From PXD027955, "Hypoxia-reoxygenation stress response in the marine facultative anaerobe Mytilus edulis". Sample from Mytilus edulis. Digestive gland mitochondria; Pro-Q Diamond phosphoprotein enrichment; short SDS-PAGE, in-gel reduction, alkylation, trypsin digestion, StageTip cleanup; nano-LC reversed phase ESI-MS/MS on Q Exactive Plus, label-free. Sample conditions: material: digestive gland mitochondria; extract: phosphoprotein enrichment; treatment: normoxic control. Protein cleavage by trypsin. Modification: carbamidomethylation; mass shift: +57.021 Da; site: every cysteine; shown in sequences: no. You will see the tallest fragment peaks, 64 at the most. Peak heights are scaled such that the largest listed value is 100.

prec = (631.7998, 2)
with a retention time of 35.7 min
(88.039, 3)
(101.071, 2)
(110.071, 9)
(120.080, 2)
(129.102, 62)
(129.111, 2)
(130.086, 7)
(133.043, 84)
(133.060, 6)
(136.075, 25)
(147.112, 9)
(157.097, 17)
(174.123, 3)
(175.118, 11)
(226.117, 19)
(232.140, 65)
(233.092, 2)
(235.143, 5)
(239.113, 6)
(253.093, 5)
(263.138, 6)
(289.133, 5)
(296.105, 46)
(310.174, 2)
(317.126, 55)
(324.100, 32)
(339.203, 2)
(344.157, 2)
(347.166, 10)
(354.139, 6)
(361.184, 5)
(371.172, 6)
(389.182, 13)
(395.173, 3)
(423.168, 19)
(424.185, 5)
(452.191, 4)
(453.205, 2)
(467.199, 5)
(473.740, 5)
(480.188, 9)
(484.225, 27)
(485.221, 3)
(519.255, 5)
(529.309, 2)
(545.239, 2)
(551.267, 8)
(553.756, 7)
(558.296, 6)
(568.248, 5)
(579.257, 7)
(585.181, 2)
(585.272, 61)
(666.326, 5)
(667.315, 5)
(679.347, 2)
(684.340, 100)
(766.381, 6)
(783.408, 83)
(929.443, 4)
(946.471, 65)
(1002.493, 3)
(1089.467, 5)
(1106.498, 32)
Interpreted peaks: y1 +R (175.12); y2 +G (232.14); y3 +D (347.17); y4 +H (484.23); y5 +T (585.27); y6 +V (684.34); y7 +V (783.41); y8 +Y (946.47); y8(2+) (473.74); y9 +C (1106.50); y9(2+) (553.76); b2 +GV (157.10); b3 +C (317.13); b4 +Y (480.19); b5 +V (579.26); y4-NH3 (467.20); y5-NH3 (568.25); y6-H2O (666.33); y6-NH3 (667.32); y7-NH3 (766.38); y8-NH3 (929.44); y9-NH3 (1089.47); y9-NH3(2+) (545.24); a2 (129.10); a3 (289.13); a4 (452.19); internal YV-CO (235.14); internal TH (239.11); internal HD (253.09); internal YV (263.14); internal CY-CO (296.11); internal CY (324.10); internal THD (354.14); internal VCY (423.17); internal VTHD (453.21); imm D (88.04); imm H (110.07); imm R (129.11); imm C(cam) (133.04); imm Y (136.08)
Proposed peptide: GVCYVVTHDGR
How sure: 0.99
Elemental formula: C53H83N17O17S
Backbone bonds with an ion: 9 of 10
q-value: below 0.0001
Precursor neutral mass: 1261.585 Da